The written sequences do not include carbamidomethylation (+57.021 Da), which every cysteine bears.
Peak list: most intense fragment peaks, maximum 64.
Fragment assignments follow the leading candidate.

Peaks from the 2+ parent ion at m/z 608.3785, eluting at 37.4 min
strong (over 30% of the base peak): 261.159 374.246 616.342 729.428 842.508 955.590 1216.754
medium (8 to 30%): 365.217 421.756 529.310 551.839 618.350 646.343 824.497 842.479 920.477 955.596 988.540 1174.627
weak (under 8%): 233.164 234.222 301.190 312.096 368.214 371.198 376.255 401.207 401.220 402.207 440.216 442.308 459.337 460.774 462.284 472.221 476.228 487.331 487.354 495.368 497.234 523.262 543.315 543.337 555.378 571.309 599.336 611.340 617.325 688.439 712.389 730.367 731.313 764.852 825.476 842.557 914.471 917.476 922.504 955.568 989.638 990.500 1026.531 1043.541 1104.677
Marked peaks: y3 +PER 401.22 | y4 +K 529.31 | y5 +S 616.34 | y6 +L 729.43 | y6 2+ 365.22 | y7 +L 842.51 | y7 2+ 421.76 | y8 +I 955.60 | y9 2+ +F 551.84 | b2 +LF 261.16 | b3 +I 374.25 | b4 +L 487.33 | y6-NH3 712.39 | y7-H2O 824.50 | y7-NH3 825.48 | y9-NH3 2+ 543.32 | a2 233.16 | a4 459.34
First choice: LFILLSKPER - 99%
Mods: none; Formula: C58H98N14O14; Calculated mass: 1214.7387 Da; Precursor mass error: +3.1 ppm; Matched intensity: 58%; Protein: Glutathione S-transferase family protein (BruAb1_0852, Q57DR6); Taxon: Brucella abortus; Precursor neutral mass: 1214.742 Da; Order taken from the database: P8-R10

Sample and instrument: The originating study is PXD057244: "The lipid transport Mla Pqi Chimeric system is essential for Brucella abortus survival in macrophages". Origin (species): Brucella abortus. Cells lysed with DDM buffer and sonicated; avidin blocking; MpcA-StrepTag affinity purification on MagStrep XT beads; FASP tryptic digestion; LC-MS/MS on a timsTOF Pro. Experimental condition: material: cell lysate; extract: Strep-tag affinity pull-down of MpcA (MagStrep XT beads). The digestion used trypsin. Acquisition was done on timsTOF Pro.